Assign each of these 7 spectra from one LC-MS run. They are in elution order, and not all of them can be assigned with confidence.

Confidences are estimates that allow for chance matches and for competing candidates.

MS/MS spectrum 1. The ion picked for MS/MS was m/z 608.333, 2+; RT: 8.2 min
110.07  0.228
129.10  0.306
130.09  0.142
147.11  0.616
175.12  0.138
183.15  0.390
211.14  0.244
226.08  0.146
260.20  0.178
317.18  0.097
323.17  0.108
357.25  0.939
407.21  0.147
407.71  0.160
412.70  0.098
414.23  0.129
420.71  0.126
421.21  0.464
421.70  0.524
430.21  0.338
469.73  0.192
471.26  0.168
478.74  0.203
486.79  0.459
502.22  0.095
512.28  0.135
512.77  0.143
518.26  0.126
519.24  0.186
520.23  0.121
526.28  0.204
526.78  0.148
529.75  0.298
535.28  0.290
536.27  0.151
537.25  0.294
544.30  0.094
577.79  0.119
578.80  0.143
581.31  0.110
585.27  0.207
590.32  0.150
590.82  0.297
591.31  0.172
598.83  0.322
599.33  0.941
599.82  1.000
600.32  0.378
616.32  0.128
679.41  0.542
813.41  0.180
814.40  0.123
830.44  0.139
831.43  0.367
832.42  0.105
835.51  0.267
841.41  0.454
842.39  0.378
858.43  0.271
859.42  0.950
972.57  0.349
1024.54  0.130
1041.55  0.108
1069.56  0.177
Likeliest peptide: QN[Deamidated]HRPPQPLK
Match probability: 0.98
Competing matches: none in contention
Theoretical neutral mass: 1214.6520 Da | Explained intensity: 68% | Bond coverage: 7 of 9 | Stretches of unproven order: P5-Q7
Annotation:
- precursor-NH3++, 599.82
- b_7+, 859.42
- precursor-H2O++, 599.33
- y_3+, 357.25
- y_1+, 147.11
- y_6+, 679.41
- b_7-NH3++, 421.70
- b_7-H2O++, 421.21
- y_8++, 486.79
- b_7-H2O+, 841.41
- int PL-CO, 183.15
- b_7-NH3+, 842.39
- y_8+, 972.57
- b_7++, 430.21
- y_1-H2O+, 129.10
- b_4+, 537.25
- b_9++, 535.28
- y_7+, 835.51
- int PL, 211.14
- H immonium, 110.07
- b_9-H2O++, 526.28
- b_8++, 478.74
- b_8-H2O++, 469.73
- b_4-H2O+, 519.24
- y_2+, 260.20
- b_9+, 1069.56
- b_2-H2O+, 226.08
- y_1-NH3+, 130.09
- b_4-NH3+, 520.23
- int PPQ, 323.17
- a_9+, 1041.55
- y_9++, 544.30

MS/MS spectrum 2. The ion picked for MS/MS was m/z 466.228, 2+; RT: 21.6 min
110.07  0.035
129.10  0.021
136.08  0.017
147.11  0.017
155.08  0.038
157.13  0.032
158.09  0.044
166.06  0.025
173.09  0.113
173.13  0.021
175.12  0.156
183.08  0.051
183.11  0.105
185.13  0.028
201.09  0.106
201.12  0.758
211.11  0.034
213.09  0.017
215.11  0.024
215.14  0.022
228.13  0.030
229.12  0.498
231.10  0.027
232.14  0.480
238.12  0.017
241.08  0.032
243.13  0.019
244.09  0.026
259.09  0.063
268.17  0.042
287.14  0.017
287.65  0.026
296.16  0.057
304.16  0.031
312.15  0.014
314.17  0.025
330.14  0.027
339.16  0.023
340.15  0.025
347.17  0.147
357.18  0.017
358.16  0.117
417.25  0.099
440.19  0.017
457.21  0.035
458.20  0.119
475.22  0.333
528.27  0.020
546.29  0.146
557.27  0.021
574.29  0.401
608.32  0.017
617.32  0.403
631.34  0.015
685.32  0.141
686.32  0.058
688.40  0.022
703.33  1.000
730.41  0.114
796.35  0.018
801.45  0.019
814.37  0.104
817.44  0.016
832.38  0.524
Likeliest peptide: VEEVQDGR
Match probability: 0.99
Competing matches: none in contention
Theoretical neutral mass: 930.4407 Da | Explained intensity: 74% | Bond coverage: 7 of 7 | Peptide ends: one end was not made by the enzyme | Stretches of unproven order: none
Annotation:
- y_6+, 703.33
- a_2+, 201.12
- y_7+, 832.38
- b_2+, 229.12
- y_2+, 232.14
- y_5+, 574.29
- y_4+, 475.22
- y_1+, 175.12
- y_3+, 347.17
- y_6-H2O+, 685.32
- y_4-NH3+, 458.20
- b_3+, 358.16
- y_7-H2O+, 814.37
- int EE, 259.09
- y_1-NH3+, 158.09
- y_4-H2O+, 457.21
- b_2-H2O+, 211.11
- int EE-H2O, 241.08
- int VQ, 228.13
- int EE-CO, 231.10
- y_5++, 287.65
- int QD, 244.09
- b_3-H2O+, 340.15
- y_2-NH3+, 215.11
- int EVQ-H2O, 339.16
- y_5-NH3+, 557.27
- y_4++, 238.12
- int EVQ, 357.18

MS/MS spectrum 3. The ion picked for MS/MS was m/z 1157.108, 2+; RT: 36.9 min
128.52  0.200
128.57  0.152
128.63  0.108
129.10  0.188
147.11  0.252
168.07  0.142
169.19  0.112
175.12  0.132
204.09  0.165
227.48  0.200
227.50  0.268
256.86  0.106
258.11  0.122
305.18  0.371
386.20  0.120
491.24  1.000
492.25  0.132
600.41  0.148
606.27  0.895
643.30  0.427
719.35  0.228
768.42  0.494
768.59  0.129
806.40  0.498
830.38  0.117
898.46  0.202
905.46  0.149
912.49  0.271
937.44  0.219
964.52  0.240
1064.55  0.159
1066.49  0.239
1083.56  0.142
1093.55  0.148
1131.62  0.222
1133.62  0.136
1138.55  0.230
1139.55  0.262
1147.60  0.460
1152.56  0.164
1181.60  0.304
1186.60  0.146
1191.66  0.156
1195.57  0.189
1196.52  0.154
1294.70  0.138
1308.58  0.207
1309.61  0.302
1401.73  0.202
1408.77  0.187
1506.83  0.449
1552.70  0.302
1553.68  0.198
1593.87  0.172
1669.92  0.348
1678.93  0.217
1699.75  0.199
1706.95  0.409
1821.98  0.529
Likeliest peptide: GKAEAADLRPGDIIVSIN[Deamidated]GESAK with an M+1 precursor
Match probability: 0.85
Competing matches: none in contention
Theoretical neutral mass: 2311.2020 Da | Explained intensity: 51% | Bond coverage: 11 of 22 | From protein: PDZ and LIM domain protein 2 (PDLIM2, Q3T0C8) | Position in protein: 36-58 | Stretches of unproven order: G1-E4, A5-D7, L8-R9, P10-D12, G19-E20, S21-A22
Annotation:
- y_5+, 491.24
- y_6+, 606.27
- b_18+, 1821.98
- y_8+, 806.40
- precursor-H2O++, 1147.60
- b_15+, 1506.83
- b_7+, 643.30
- b_17+, 1706.95
- y_3+, 305.18
- y_16+, 1669.92
- b_12+, 1181.60
- b_9+, 912.49
- y_1+, 147.11
- y_7+, 719.35
- y_11+, 1131.62
- y_1-H2O+, 129.10
- b_16+, 1593.87
- y_9+, 905.46
- b_22++, 1083.56
- int AAD, 258.11
- b_4+, 386.20

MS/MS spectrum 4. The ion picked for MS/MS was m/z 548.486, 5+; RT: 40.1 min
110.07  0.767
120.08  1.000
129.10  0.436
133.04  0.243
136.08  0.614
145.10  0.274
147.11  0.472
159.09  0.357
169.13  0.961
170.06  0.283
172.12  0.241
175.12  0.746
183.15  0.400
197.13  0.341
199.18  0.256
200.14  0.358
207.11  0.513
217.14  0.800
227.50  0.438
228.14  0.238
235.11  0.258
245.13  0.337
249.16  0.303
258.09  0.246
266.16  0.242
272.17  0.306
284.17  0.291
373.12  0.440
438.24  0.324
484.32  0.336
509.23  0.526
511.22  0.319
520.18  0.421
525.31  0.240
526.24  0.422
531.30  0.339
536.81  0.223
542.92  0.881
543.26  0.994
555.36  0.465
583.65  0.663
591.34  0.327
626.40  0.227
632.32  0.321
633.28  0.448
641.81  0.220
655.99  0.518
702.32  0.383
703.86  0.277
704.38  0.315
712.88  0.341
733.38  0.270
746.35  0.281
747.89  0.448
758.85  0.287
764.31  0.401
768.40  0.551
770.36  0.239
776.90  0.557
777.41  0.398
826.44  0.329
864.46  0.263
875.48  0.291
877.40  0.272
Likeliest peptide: MIPC[Carbamidomethyl]DFLIPVQSQHPIRN[Deamidated]GLHHK
Match probability: 0.95
Competing matches: none in contention
Theoretical neutral mass: 2737.3945 Da | Explained intensity: 37% | Bond coverage: 11 of 22 | From protein: Glucose-6-phosphate isomerase (GPI, Q3ZBD7) | Position in protein: 401-423 | Stretches of unproven order: M1-I2, P3-F6, S12-H14, P15-N18, G19-H21
Annotation:
- F immonium, 120.08
- a_2+, 217.14
- H immonium, 110.07
- y_15+++, 583.65
- y_13++, 776.90
- y_13-NH3++, 768.40
- y_1+, 147.11
- int PC[Carbamidomethyl]D, 373.12
- y_1-H2O+, 129.10
- int PC[Carbamidomethyl]DF, 520.18
- b_6+, 764.31
- y_12++, 712.88
- b_2+, 245.13
- y_14++, 826.44
- y_5+, 591.34
- y_12-NH3++, 704.38
- y_2+, 284.17
- y_12-H2O++, 703.86
- b_7+, 877.40
- C(cam) immonium, 133.04
- y_2-H2O+, 266.16
- y_9++, 536.81

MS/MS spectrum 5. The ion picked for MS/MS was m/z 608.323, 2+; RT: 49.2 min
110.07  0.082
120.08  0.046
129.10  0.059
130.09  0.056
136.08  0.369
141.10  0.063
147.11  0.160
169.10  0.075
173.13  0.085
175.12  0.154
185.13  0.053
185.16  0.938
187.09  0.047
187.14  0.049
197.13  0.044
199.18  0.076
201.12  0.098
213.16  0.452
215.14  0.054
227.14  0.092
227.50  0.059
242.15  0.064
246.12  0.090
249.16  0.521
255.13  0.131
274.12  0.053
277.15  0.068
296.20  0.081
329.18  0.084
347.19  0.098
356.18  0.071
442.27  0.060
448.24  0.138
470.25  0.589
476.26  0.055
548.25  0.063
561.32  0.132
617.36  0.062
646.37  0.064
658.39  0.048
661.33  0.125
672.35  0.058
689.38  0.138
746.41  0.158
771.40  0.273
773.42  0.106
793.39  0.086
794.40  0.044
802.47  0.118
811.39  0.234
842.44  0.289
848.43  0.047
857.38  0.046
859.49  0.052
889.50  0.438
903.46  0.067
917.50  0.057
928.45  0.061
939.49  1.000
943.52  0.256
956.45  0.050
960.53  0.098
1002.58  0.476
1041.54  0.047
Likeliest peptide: YLPAFENVLK, carrying a sodium ion in place of a proton (+21.982 Da) at an undetermined site
Match probability: 0.90
Competing matches: none in contention
Annotation:
- y_8+, 939.49
- y_8++, 470.25
- a_2+, 249.16
- Y immonium, 136.08
- y_7+, 842.44
- y_6+, 771.40
- y_1+, 147.11
- b_2+, 277.15
- a_8+, 928.45
- y_1-H2O+, 129.10
- y_1-NH3+, 130.09
- b_8+, 956.45
- F immonium, 120.08
- b_7+, 857.38

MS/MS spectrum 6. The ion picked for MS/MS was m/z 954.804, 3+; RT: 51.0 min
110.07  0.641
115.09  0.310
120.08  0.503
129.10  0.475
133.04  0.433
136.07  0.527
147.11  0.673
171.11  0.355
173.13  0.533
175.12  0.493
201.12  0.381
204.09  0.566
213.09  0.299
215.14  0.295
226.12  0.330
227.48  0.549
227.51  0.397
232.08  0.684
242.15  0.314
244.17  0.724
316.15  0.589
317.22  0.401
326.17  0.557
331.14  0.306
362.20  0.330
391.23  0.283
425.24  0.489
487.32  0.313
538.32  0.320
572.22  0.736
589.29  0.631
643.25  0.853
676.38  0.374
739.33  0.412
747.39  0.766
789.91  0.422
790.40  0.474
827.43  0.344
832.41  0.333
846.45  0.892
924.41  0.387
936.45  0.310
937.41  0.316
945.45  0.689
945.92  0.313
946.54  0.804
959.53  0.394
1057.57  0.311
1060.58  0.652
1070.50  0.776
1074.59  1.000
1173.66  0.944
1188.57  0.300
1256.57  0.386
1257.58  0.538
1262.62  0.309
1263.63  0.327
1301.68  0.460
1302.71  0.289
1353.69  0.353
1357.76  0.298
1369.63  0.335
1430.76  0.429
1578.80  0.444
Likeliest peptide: AC[Carbamidomethyl]FEYTAKPTGYN[Deamidated]PSITIVGTLEAEK with an M+1 precursor
Match probability: 0.50
Competing matches: AC[Carbamidomethyl]FEYTAKPTGYNPSITIVGTLEAEK with an M+2 precursor, 0.40
From protein: Integrin alpha-6 (ITGA6, E1BFQ6) | Position in protein: 540-565
Annotation for the leading candidate:
- y_11+, 1173.66
- y_8+, 846.45
- y_7+, 747.39
- b_2+, 232.08
- y_1+, 147.11
- y_10+, 1060.58
- Y immonium, 136.07
- F immonium, 120.08
- y_1-H2O+, 129.10
- C(cam) immonium, 133.04
- y_9+, 959.53
- y_13+, 1357.76

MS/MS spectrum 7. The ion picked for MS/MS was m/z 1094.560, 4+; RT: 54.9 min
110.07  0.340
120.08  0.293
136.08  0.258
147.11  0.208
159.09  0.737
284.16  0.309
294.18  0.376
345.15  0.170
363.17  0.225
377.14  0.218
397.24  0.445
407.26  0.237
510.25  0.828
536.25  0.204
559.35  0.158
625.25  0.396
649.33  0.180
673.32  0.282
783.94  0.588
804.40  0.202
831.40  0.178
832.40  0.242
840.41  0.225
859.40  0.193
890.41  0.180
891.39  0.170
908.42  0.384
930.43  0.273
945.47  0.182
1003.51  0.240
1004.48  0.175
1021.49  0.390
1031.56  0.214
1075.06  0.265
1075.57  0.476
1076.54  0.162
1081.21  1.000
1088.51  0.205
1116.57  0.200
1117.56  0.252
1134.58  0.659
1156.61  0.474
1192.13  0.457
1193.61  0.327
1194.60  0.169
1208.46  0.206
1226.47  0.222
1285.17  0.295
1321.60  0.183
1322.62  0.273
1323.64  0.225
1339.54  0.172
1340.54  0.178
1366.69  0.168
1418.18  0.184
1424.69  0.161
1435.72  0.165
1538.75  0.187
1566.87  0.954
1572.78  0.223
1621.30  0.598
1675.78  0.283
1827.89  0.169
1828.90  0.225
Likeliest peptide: FTNFDPSVLLPPSLDYWAYSGSLTHPPLHESVTWIIFK
Match probability: 0.90
Competing matches: none in contention
Theoretical neutral mass: 4374.2041 Da | Explained intensity: 65% | Bond coverage: 16 of 37 | Peptide ends: one end was not made by the enzyme | Stretches of unproven order: F1-N3, F4-D5, P6-V8, P12-D15, G21-H25, P26-I35
Annotation:
- y_28+++, 1081.21
- y_13+, 1566.87
- W immonium, 159.09
- b_10+, 1134.58
- y_28++, 1621.30
- y_13++, 783.94
- y_20++, 1156.61
- y_21++, 1192.13
- int PSVL, 397.24
- b_5+, 625.25
- b_9+, 1021.49
- b_8+, 908.42
- y_2+, 294.18
- H immonium, 110.07
- int PSV, 284.16
- y_22++, 1285.17
- F immonium, 120.08
- int PPSLDY, 673.32
- y_19++, 1075.06
- Y immonium, 136.08
- b_10-NH3+, 1117.56
- b_9-H2O+, 1003.51
- y_3+, 407.26
- b_35+++, 1323.64
- b_3+, 363.17
- y_27++, 1572.78
- int NFD, 377.14
- y_18++, 1031.56
- y_1+, 147.11
- b_10-H2O+, 1116.57
- b_8-H2O+, 890.41
- b_9-NH3+, 1004.48
- b_8-NH3+, 891.39
- b_3-H2O+, 345.15
- y_23++, 1366.69

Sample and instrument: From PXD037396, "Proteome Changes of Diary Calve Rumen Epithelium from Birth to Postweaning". Biological source: Bos taurus. Experimental condition: strain: Holstein; material: rumen epithelium. The digesting enzyme was trypsin. Fragment spectra were generated by HCD and measured on Q Exactive HF.